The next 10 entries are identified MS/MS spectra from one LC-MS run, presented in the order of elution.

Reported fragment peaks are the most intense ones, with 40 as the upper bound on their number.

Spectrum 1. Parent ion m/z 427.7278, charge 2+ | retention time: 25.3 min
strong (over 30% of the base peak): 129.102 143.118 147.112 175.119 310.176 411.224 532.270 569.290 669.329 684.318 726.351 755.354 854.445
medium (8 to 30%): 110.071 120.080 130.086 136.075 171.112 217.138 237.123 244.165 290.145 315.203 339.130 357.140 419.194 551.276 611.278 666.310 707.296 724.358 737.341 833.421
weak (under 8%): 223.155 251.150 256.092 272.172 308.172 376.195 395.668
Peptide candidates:
1. KGHLEDR - 0.99
Theoretical neutral mass: 853.4406 Da; Error: +0.5 ppm; Share of listed intensity explained: 33%
What each peak is:
726.35 y6
669.33 y5
532.27 y4
175.12 y1
854.45 prec
110.07 imm H
290.15 y2
308.17 internal-GHL
Probably mixed in: VADGTTYK (2+, m/z 427.72): y1 147.11, b2 171.11, y2 310.18, y3 411.22, y5 569.29, y6 684.32, y7 755.35

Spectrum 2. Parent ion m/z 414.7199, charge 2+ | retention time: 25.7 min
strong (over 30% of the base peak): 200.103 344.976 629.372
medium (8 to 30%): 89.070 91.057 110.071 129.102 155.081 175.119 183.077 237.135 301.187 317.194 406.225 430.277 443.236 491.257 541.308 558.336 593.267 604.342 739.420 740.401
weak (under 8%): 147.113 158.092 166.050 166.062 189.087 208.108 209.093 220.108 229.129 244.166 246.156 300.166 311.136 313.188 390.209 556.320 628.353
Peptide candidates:
1. ASNLGPNR - 0.90
Theoretical neutral mass: 827.4250 Da; Error: +0.3 ppm; Share of listed intensity explained: 7%
What each peak is:
175.12 y1
443.24 y4
556.32 y5
158.09 y1-NH3
Probably mixed in: AQAQIAAR (2+, m/z 414.74): b2 200.10, y2 246.16, y3 317.19, y4 430.28, y5 558.34, y6 629.37

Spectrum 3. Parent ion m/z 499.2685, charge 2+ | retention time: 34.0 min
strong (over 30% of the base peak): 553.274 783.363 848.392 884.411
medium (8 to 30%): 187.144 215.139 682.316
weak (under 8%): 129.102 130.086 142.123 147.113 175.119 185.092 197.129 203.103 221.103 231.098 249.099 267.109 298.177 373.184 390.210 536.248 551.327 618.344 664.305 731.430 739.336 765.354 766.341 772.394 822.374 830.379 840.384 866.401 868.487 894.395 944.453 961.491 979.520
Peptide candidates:
1. EHIEQTLK - 0.90
Theoretical neutral mass: 996.5240 Da; Error: -1.6 ppm; Share of listed intensity explained: 9%
What each peak is:
731.43 y6
249.10 b2-H2O
868.49 y7
147.11 y1
267.11 b2
129.10 y1-H2O
618.34 y5
130.09 y1-NH3

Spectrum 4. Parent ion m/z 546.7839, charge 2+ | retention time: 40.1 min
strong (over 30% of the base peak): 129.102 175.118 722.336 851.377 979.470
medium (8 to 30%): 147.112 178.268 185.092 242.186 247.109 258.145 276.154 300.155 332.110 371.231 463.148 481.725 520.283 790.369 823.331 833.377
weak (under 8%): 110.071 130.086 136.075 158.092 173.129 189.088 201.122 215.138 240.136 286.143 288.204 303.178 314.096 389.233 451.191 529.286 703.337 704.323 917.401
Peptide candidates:
1. LKESDMIEK - 0.99
Theoretical neutral mass: 1091.5533 Da; Error: -0.0 ppm; Share of listed intensity explained: 68%
What each peak is:
851.38 y7
129.10 y1-H2O
979.47 y8
722.34 y6
147.11 y1
258.15 y2-H2O
833.38 y7-H2O
463.15 internal-ESDM
520.28 y4
332.11 internal-ESD
276.15 y2
481.73 y8-NH3²⁺
371.23 b3
242.19 b2
130.09 y1-NH3
704.32 b6
389.23 y3
314.10 internal-ESD-H2O

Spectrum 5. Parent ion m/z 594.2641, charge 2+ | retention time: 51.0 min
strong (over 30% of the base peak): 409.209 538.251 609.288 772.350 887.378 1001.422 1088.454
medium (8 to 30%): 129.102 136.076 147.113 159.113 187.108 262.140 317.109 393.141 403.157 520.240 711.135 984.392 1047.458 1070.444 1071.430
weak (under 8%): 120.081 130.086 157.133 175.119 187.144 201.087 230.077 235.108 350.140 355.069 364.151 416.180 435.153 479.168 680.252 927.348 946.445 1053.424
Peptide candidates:
1. VSNDYAEFDK - 0.99
Theoretical neutral mass: 1186.5142 Da; Error: -0.5 ppm; Share of listed intensity explained: 86%
What each peak is:
1088.45 y9
609.29 y5
772.35 y6
1001.42 y8
887.38 y7
409.21 y3
538.25 y4
159.11 a2
1071.43 y9-NH3
187.11 b2
262.14 y2
317.11 internal-SND
520.24 y4-H2O
147.11 y1
984.39 y8-NH3
129.10 y1-H2O
393.14 internal-NDY
136.08 imm Y
1070.44 y9-H2O
201.09 internal-AE
364.15 internal-YAE
230.08 internal-ND
130.09 y1-NH3
235.11 internal-YA
120.08 imm F
416.18 b4

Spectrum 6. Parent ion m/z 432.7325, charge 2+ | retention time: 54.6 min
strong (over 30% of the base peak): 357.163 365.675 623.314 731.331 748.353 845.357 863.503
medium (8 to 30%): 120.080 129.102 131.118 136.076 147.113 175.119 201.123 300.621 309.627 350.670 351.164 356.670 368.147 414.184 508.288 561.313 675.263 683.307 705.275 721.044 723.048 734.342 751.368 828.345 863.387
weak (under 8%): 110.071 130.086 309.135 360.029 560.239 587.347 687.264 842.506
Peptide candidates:
1. LQDVFSR - 0.90
Theoretical neutral mass: 863.4501 Da; Error: +0.4 ppm; Share of listed intensity explained: 13%
What each peak is:
623.31 y5
175.12 y1
508.29 y4
120.08 imm F
734.34 y6-NH3
751.37 y6

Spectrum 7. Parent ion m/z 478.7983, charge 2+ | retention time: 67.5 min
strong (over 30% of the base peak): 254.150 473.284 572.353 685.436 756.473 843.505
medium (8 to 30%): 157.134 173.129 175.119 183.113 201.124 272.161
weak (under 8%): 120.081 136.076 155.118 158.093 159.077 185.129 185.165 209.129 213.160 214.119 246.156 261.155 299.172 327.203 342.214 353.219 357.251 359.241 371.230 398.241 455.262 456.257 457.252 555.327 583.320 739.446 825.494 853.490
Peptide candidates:
1. LSAIVNLAR - 0.99
Theoretical neutral mass: 955.5815 Da; Error: +0.6 ppm; Share of listed intensity explained: 94%
What each peak is:
572.35 y5
843.51 y8
756.47 y7
685.44 y6
473.28 y4
254.15 b3-H2O
183.11 b2-H2O
173.13 a2
272.16 b3
201.12 b2
175.12 y1
157.13 internal-AI-CO
825.49 y8-H2O
456.26 y4-NH3
185.13 internal-AI
327.20 internal-IVN
359.24 y3
555.33 y5-NH3
246.16 y2
342.21 y3-NH3
214.12 internal-VN
185.17 internal-IV-CO
398.24 internal-AIVN
299.17 internal-NLA
213.16 internal-IV
371.23 internal-SAIV
739.45 y7-NH3
159.08 internal-SA
158.09 y1-NH3

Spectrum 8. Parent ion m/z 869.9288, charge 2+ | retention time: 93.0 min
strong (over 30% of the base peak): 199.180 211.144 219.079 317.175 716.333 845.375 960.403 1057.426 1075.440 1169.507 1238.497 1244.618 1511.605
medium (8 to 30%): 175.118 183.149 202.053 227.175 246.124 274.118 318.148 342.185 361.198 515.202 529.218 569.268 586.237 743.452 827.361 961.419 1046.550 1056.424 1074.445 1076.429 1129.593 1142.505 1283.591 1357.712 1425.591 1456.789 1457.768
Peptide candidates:
1. AM(+15.99)VLDM(+15.99)STDLVAVWR - 0.90
Theoretical neutral mass: 1737.8430 Da; Error: +0.0 ppm; Share of listed intensity explained: 19%
What each peak is:
1244.62 y11-CH4SO
219.08 b2
175.12 y1
1357.71 y12-CH4SO
743.45 y6
1046.55 y9
318.15 b3
1129.59 y10-CH4SO
361.20 y2
Probably mixed in: LISWYDNEFGYSSR (2+, m/z 868.90): b2 227.18, y5 569.27, y6 716.33, y7 845.38, y9 1074.45

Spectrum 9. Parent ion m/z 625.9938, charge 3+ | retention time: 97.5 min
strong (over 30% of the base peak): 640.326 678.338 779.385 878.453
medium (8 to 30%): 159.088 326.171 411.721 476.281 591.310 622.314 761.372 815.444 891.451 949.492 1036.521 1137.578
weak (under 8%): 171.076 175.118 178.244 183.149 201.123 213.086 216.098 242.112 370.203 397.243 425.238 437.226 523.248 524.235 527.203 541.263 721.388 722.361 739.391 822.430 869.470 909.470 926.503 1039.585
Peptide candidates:
1. QSPIDVVTSAVTSDTSLR - 0.99
Theoretical neutral mass: 1874.9585 Da; Error: +0.6 ppm; Share of listed intensity explained: 81%
What each peak is:
779.39 y7
878.45 y8
678.34 y6
640.33 b6
476.28 y4
1036.52 y10
1137.58 y11
622.31 b6-H2O
949.49 y9
326.17 internal-PID
591.31 y5
761.37 y7-H2O
175.12 y1
425.24 internal-PIDV
739.39 b7
822.43 b8-H2O
524.24 b5-NH3
523.25 b5-H2O
541.26 b5
721.39 b7-H2O
909.47 b9-H2O
216.10 b2
722.36 b7-NH3
201.12 internal-VT

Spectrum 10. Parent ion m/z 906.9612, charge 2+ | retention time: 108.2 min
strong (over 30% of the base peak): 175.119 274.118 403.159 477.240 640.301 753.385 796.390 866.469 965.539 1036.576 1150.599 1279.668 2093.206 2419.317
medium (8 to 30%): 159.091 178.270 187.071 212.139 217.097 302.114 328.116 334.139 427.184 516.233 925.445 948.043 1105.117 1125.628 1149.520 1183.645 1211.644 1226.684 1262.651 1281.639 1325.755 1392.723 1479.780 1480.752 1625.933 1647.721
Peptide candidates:
1. DAFSIENAVILYSTNR - 0.99
Theoretical neutral mass: 1811.9054 Da; Error: +1.4 ppm; Share of listed intensity explained: 48%
What each peak is:
1279.67 y11
866.47 y7
965.54 y8
753.39 y6
1036.58 y9
640.30 y5
403.16 b4-H2O
477.24 y4
175.12 y1
1479.78 y13
1262.65 y11-NH3
187.07 b2
334.14 b3

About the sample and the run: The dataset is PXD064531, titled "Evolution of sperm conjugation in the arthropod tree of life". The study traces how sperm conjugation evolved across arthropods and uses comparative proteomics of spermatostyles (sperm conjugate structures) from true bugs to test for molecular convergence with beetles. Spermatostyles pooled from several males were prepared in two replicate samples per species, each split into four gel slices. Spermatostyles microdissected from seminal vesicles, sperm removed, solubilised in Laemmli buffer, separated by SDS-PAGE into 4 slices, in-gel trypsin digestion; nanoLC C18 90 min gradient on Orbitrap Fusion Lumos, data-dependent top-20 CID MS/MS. Sample details: organism: Cuerna striata; material: spermatostyles (pooled from several males); extract: SDS-PAGE gel slice, in-gel tryptic digest; fraction: gel slice 3. Protease: trypsin. The data come from Orbitrap Fusion Lumos.